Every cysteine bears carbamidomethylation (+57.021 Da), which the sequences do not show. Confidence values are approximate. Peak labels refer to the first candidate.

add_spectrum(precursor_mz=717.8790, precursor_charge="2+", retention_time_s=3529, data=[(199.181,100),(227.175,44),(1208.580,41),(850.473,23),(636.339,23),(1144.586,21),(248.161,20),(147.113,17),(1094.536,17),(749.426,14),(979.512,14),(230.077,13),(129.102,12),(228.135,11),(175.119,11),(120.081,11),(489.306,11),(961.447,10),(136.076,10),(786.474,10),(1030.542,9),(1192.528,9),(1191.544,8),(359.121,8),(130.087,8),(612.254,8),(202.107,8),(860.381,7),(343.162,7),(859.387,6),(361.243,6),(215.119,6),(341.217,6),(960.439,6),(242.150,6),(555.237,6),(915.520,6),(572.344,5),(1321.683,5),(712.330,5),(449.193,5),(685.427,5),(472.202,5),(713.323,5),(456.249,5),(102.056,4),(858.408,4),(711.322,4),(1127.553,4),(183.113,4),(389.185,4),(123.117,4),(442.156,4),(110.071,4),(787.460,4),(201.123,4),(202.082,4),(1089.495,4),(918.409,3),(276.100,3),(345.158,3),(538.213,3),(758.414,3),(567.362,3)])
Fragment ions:
mz,ion
147.113,y1
248.161,y2
361.243,y3
489.306,y4
636.339,y5
749.426,y6
850.473,y7
979.512,y8
1094.536,y9
1208.580,y10
1321.683,y11
227.175,b2
341.217,b3
456.249,b4
129.102,y1-H2O
130.087,y1-NH3
572.344,y5-CH4SO
685.427,y6-CH4SO
786.474,y7-CH4SO
915.520,y8-CH4SO
1030.542,y9-CH4SO
1144.586,y10-CH4SO
1191.544,y10-NH3
199.181,a2
202.082,internal-ND-CO
228.135,internal-LN
230.077,internal-ND
242.150,internal-QL
276.100,internal-M[Oxidation]Q
343.162,internal-LND
359.121,internal-NDE
389.185,internal-IM[Oxidation]Q
472.202,internal-LNDE
102.056,imm. E
Putative peptide: ILNDETIM[Oxidation]QLTK
Reliability: almost certain, 99%
PTMs: oxidation on M8 | Calculated monoisotopic mass: 1433.7436 Da | Mass error: -0.1 ppm | Explained intensity: 75% | Bond coverage: 11 of 11 | Species: Ectocarpus siliculosus | Residues the ladder does not order: none

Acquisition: Sample source (organism): Ectocarpus siliculosus. Sample details: strain: Ec32; material: histones from isolated nuclei; extract: acid-extracted histones, SDS-PAGE gel band, protease digest. Digest: trypsin. Fragmentation by HCD; spectra measured on Q Exactive HF-X.